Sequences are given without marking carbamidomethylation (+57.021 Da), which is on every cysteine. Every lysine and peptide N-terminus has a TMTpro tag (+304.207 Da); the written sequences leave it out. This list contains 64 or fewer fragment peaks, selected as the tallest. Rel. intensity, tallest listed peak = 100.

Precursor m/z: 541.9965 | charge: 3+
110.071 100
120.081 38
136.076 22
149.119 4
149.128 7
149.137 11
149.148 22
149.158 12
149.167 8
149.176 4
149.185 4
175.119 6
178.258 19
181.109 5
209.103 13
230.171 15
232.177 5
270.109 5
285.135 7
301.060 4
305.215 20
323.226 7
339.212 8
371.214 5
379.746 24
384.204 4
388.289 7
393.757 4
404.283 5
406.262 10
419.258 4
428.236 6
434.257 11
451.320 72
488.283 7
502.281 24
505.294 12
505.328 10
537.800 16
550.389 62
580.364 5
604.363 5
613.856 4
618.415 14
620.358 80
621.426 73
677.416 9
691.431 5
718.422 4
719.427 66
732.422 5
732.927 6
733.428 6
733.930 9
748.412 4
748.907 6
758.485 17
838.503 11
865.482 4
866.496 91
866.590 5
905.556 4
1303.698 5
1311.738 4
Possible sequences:
1. TVDVFHAVK - very high
Modifications: only the fixed ones
Chemical formula: C63[13C]14H124N14[15N]4O19
Theoretical neutral mass: 1622.9641 Da
Share of listed intensity explained: 70%
Bond coverage: 8 of 8
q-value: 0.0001
Taxon: Mus musculus
What each peak is:
- 110.071: H immonium
- 866.496: b5
- 620.358: b3
- 621.426: y3
- 451.320: y1
- 719.427: b4
- 550.389: y2
- 120.081: F immonium
- 502.281: b6++
- 379.746: y4++
- 305.215: whole tag
- 758.485: y4
- 537.800: b7++
- 209.103: internal-HA
- 838.503: a5
- 406.262: b1
- 505.328: b2
- 285.135: internal-FH
- 181.109: internal-HA-CO
- 691.431: a4
- 384.204: internal-VFH
- 905.556: y5

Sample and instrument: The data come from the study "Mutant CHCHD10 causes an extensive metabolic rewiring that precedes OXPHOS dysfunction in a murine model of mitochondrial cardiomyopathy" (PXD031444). Sample source (organism): Mus musculus. Sample conditions: material: heart. The sample was digested using trypsin. Spectra were recorded on Orbitrap Fusion Lumos using HCD fragmentation.